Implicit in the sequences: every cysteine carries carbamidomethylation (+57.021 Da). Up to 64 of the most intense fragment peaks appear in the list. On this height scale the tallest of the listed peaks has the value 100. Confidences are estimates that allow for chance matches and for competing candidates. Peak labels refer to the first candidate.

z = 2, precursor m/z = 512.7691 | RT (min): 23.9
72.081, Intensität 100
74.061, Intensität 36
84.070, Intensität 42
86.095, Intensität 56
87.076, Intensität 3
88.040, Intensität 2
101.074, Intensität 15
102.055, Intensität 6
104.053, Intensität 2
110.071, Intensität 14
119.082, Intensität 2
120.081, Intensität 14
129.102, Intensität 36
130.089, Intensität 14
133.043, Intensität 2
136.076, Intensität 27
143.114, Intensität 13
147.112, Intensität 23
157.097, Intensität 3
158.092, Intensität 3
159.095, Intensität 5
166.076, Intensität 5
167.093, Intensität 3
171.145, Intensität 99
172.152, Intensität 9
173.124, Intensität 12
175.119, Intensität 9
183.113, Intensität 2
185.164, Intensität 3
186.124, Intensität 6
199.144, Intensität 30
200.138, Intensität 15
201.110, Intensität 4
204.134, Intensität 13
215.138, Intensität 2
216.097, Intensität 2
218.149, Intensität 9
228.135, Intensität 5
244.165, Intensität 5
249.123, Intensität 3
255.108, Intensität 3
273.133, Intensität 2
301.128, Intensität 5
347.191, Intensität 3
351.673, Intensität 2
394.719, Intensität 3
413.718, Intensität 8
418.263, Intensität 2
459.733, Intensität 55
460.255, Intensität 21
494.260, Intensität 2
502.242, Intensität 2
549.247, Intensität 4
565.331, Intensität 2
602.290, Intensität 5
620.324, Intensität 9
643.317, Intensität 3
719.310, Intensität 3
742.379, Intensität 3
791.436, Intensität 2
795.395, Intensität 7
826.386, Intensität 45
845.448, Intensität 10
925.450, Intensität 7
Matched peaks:
72.081 → imm. V
74.061 → imm. T
102.055 → imm. E
120.081 → imm. F
129.102 → y1-18
147.112 → y1
199.144 → b2
200.138 → y2-18
218.149 → y2
347.191 → y3
494.260 → y4
826.386 → y8
925.450 → y9
Interpretation: VVGSSTFEAK
Reliability: secure, 99%
Chemical formula: C45H73N11O16; Error: -0.0 ppm; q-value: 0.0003

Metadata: The sample was prepared from Musa AAB Group. Fruit pulp proteomes of two plantain banana cultivars were followed from bunch emergence to maturity to study starch and sugar synthesis and breakdown. Five plants per cultivar were sampled repeatedly, one fruit per plant, at successive weeks after bunch emergence (6 to 12 weeks analysed by proteomics), combined with metabolite quantification and flux modelling. Conditions of this sample: material: fruit pulp; extract: phenol extraction, ammonium acetate precipitation, tryptic digest. Digestion was done with trypsin. Data acquired on Q Exactive.